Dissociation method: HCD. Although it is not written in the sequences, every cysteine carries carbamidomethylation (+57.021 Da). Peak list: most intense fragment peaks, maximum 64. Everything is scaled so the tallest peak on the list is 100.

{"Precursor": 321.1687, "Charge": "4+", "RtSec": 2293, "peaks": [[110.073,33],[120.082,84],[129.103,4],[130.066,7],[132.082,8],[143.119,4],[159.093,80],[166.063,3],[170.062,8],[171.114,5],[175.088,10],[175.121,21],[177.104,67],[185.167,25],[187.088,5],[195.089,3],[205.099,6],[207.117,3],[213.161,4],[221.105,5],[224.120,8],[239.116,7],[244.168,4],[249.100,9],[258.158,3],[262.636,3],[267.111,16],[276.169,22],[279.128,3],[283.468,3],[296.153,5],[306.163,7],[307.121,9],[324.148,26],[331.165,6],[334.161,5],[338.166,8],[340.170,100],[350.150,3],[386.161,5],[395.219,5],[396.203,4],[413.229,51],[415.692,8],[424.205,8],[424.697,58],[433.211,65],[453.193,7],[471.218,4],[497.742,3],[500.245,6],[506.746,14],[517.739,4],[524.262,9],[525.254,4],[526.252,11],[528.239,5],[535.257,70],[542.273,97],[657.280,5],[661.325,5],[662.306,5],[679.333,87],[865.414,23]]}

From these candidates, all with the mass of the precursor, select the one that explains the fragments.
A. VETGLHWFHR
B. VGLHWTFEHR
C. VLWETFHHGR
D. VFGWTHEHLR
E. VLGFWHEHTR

E, i.e. VLGFWHEHTR. b and y ions matched to peaks: 1 for A, 3 for B, 3 for C, 1 for D and 13 for E.

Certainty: 0.98
Peak annotations: 175.12 (y1) | 276.17 (y2) | 413.23 (y3) | 207.12 (y3²⁺) | 542.27 (y4) | 679.33 (y5) | 340.17 (y5²⁺) | 865.41 (y6) | 433.21 (y6²⁺) | 506.75 (y7²⁺) | 338.17 (y7³⁺) | 535.26 (y8²⁺) | 213.16 (b2) | 258.16 (y2-H2O) | 395.22 (y3-H2O) | 396.20 (y3-NH3) | 524.26 (y4-H2O) | 262.64 (y4-H2O²⁺) | 661.33 (y5-H2O) | 662.31 (y5-NH3) | 331.17 (y5-H2O²⁺) | 424.21 (y6-H2O²⁺) | 424.70 (y6-NH3²⁺) | 497.74 (y7-H2O²⁺) | 526.25 (y8-H2O²⁺) | 185.17 (a2) | 143.12 (int(LG-CO)) | 171.11 (int(LG)) | 177.10 (int(GF-CO)) | 205.10 (int(GF)) | 221.11 (int(HT-H2O)) | 239.12 (int(HT)) | 249.10 (int(HE-H2O)) | 267.11 (int(HE)) | 296.15 (int(WH-CO)) | 306.16 (int(FW-CO)) | 324.15 (int(WH)) | 334.16 (int(FW)) | 453.19 (int(WHE)) | 471.22 (int(FWH)) | 528.24 (int(GFWH)) | 110.07 (immonium H) | 120.08 (immonium F) | 159.09 (immonium W)